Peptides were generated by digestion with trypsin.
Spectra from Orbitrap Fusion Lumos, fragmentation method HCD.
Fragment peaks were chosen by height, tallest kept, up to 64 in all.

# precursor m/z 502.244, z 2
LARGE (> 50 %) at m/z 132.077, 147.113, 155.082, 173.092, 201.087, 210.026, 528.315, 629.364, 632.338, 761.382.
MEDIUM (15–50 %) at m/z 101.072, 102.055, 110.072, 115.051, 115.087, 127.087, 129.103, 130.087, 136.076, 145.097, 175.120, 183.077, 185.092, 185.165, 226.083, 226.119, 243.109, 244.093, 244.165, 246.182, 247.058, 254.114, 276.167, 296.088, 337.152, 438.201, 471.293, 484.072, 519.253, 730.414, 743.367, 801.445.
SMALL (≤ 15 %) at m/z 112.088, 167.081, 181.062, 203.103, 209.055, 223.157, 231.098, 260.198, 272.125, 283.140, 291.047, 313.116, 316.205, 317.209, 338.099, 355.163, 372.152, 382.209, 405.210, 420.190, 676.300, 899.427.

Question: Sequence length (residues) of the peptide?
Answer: A total of 8 residues.

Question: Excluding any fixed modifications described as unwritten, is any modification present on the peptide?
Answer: Modifications to report: none.

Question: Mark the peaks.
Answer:
y1: 175.12
y2: 276.17
y3: 405.21
y4: 519.25
y5: 632.34
y6: 761.38
b2: 243.11
b3: 372.15
y6-H2O: 743.37
b2-NH3: 226.08
imm. Q: 101.07
imm. E: 102.06
imm. R-NH3: 112.09

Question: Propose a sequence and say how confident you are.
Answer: NQELNETR, 99%